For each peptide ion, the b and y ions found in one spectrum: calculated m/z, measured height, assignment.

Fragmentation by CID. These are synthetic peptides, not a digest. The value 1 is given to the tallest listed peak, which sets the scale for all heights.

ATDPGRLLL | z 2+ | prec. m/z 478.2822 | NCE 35
412.735 1.00 = b8^2
668.445 0.99 = y6
392.240 0.59 = y7^2
334.726 0.55 = y6^2
783.472 0.49 = y7
824.462 0.30 = b8
288.119 0.23 = b3
173.092 0.13 = b2
711.378 0.10 = b7
598.294 0.07 = b6
442.764 0.06 = y8^2
245.186 0.06 = y2
571.393 0.05 = y5
356.193 0.04 = b7^2
358.270 0.03 = y3
385.172 0.02 = b4
514.371 0.01 = y4
884.520 0.01 = y8
299.651 0.01 = b6^2
286.200 0.01 = y5^2

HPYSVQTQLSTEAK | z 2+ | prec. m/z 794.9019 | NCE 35
1354.685 1.00 = y12
726.372 0.78 = y13^2
776.415 0.40 = y7
235.119 0.19 = b2
1191.622 0.15 = y11
677.846 0.07 = y12^2
1005.521 0.07 = y9
1371.654 0.07 = b12
877.463 0.04 = y8
1104.589 0.03 = y10
712.341 0.03 = b6
648.356 0.03 = y6
1451.738 0.03 = y13
1442.691 0.03 = b13
535.272 0.03 = y5
1054.532 0.03 = b9
471.227 0.02 = b8^2
1141.564 0.02 = b10
398.182 0.02 = b3
721.849 0.02 = b13^2
571.285 0.02 = b10^2
941.448 0.01 = b8
448.240 0.01 = y4
485.214 0.01 = b4
347.193 0.01 = y3
813.389 0.01 = b7
1242.611 0.01 = b11
686.331 0.01 = b12^2
503.264 0.01 = y9^2
439.235 0.01 = y8^2
596.314 0.01 = y11^2

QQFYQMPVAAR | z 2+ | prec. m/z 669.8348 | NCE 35
513.314 1.00 = y5
644.355 0.58 = y6
772.413 0.39 = y7
935.477 0.20 = y8
1082.545 0.19 = y9
317.193 0.10 = y3
541.776 0.09 = y9^2
826.355 0.07 = b6
567.256 0.05 = b4
246.156 0.05 = y2
257.124 0.04 = b2
257.161 0.04 = y5^2
404.193 0.03 = b3
468.242 0.03 = y8^2
695.315 0.03 = b5
1164.551 0.02 = b10
1093.514 0.02 = b9
416.262 0.02 = y4
1022.476 0.02 = b8
1210.604 0.01 = y10
923.408 0.01 = b7
322.681 0.01 = y6^2

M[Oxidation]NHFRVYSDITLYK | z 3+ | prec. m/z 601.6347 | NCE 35
583.756 1.00 = b9^2
771.409 0.71 = y12^2
690.822 0.36 = b11^2
828.431 0.36 = y13^2
828.896 0.36 = b13^2
482.727 0.34 = b7^2
702.880 0.33 = y11^2
839.451 0.22 = y7
310.176 0.20 = y2
629.346 0.19 = y10^2
637.392 0.18 = y5
640.298 0.16 = b10^2
747.364 0.16 = b12^2
401.195 0.16 = b6^2
351.661 0.15 = b5^2
524.308 0.13 = y4
546.213 0.12 = b4
262.086 0.12 = b2
526.243 0.12 = b8^2
801.382 0.09 = b6
1002.514 0.09 = y8
551.295 0.09 = y9^2
399.145 0.08 = b3
752.419 0.08 = y6
501.761 0.05 = y8^2
423.260 0.05 = y3
964.446 0.05 = b7
319.200 0.04 = y5^2
1101.583 0.03 = y9
420.229 0.02 = y7^2
273.610 0.02 = b4^2
212.134 0.01 = y3^2
1166.505 0.01 = b9
1279.589 0.01 = b10
1380.636 0.01 = b11
200.076 0.01 = b3^2
1051.478 0.01 = b8

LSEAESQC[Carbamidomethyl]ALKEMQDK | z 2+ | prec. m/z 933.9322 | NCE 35
1337.619 1.00 = y11
1122.528 0.83 = y9
778.376 0.79 = y6
650.281 0.72 = y5
769.353 0.65 = y13^2
833.874 0.60 = y14^2
891.460 0.57 = y7
1346.626 0.52 = b12
521.239 0.44 = y4
877.390 0.44 = y15^2
733.834 0.41 = y12^2
962.498 0.40 = y8
1720.752 0.33 = b15
1477.666 0.33 = b13
860.879 0.33 = b15^2
669.313 0.29 = y11^2
976.404 0.26 = b9
1089.488 0.24 = b10
1250.587 0.24 = y10
1466.661 0.23 = y12
745.336 0.20 = b7
905.367 0.20 = b8
1605.725 0.18 = b14
390.198 0.16 = y3
1217.583 0.15 = b11
803.366 0.12 = b14^2
673.816 0.10 = b12^2
530.246 0.10 = b5
1537.698 0.09 = y13
330.166 0.08 = b3
401.203 0.07 = b4
617.278 0.06 = b6
739.337 0.06 = b13^2
609.295 0.03 = b11^2
625.797 0.03 = y10^2
262.140 0.02 = y2
1666.741 0.02 = y14
1753.773 0.01 = y15

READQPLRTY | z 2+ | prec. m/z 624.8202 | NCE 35
472.215 1.00 = b4
777.425 0.63 = y6
483.759 0.13 = b8^2
600.274 0.12 = b5
649.367 0.06 = y5
810.410 0.05 = b7
534.283 0.04 = b9^2
357.188 0.03 = b3
963.489 0.03 = y8
1092.532 0.03 = y9
286.151 0.02 = b2
283.129 0.02 = y2
439.230 0.01 = y3
892.452 0.01 = y7
552.314 0.01 = y4
349.167 0.01 = b6^2
697.326 0.01 = b6
405.709 0.01 = b7^2
182.081 0.01 = y1
325.187 0.01 = y5^2
482.248 0.01 = y8^2
300.640 0.01 = b5^2
1067.559 0.01 = b9
389.216 0.01 = y6^2
966.512 0.01 = b8

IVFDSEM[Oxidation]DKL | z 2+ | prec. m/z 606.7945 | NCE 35
1000.429 1.00 = y8
500.718 0.28 = y8^2
213.160 0.23 = b2
541.247 0.19 = b9^2
853.361 0.18 = y7
738.334 0.13 = y6
475.255 0.07 = b4
953.392 0.06 = b8
1081.487 0.06 = b9
360.228 0.05 = b3
838.365 0.04 = b7
550.252 0.04 = y9^2
522.259 0.04 = y4
651.302 0.03 = y5
1099.498 0.03 = y9
562.287 0.03 = b5
375.224 0.03 = y3
691.330 0.02 = b6
260.197 0.02 = y2
369.671 0.01 = y6^2
427.184 0.01 = y7^2
326.155 0.01 = y5^2

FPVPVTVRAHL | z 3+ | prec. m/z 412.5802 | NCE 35
446.772 1.00 = y8^2
544.832 0.58 = y10^2
496.299 0.52 = y4
496.306 0.52 = y9^2
245.128 0.10 = b2
132.102 0.07 = y1
344.197 0.07 = b3
892.536 0.04 = y8
696.415 0.04 = y6
398.245 0.02 = y7^2
340.198 0.02 = y3
298.187 0.01 = y5^2
795.484 0.01 = y7
595.367 0.01 = y5
484.290 0.01 = b9^2
540.318 0.01 = b5
641.366 0.01 = b6
441.250 0.01 = b4
269.161 0.01 = y2
448.771 0.01 = b8^2

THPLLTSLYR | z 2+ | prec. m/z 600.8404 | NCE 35
962.567 1.00 = y8
239.114 0.25 = b2
481.787 0.07 = y8^2
639.346 0.03 = y5
752.430 0.03 = y6
562.335 0.02 = b5
550.317 0.02 = y9^2
865.514 0.02 = y7
538.298 0.01 = y4
449.251 0.01 = b4
663.382 0.01 = b6
1026.562 0.01 = b9
338.182 0.01 = y2
336.167 0.01 = b3
451.266 0.01 = y3
863.499 0.01 = b8
750.414 0.01 = b7
175.119 0.01 = y1
320.177 0.01 = y5^2
432.253 0.01 = b8^2

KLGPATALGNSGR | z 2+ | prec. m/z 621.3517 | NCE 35
1000.517 1.00 = y11
603.321 0.86 = y6
490.237 0.41 = y5
1113.601 0.37 = y12
943.496 0.35 = y10
674.358 0.34 = y7
557.304 0.32 = y12^2
775.406 0.32 = y8
472.251 0.17 = y10^2
500.762 0.13 = y11^2
568.345 0.12 = b6
752.466 0.10 = b8
846.443 0.09 = y9
242.186 0.07 = b2
299.208 0.06 = b3
1067.584 0.06 = b12
433.215 0.06 = y4
639.382 0.06 = b7
467.298 0.05 = b5
505.785 0.04 = b11^2
534.296 0.04 = b12^2
809.488 0.03 = b9
1010.563 0.03 = b11
232.140 0.03 = y2
923.531 0.03 = b10
319.172 0.03 = y3
405.248 0.02 = b9^2
396.261 0.02 = b4
388.206 0.02 = y8^2
462.269 0.01 = b10^2
302.164 0.01 = y6^2
175.119 0.01 = y1
320.195 0.01 = b7^2
337.683 0.01 = y7^2
376.737 0.01 = b8^2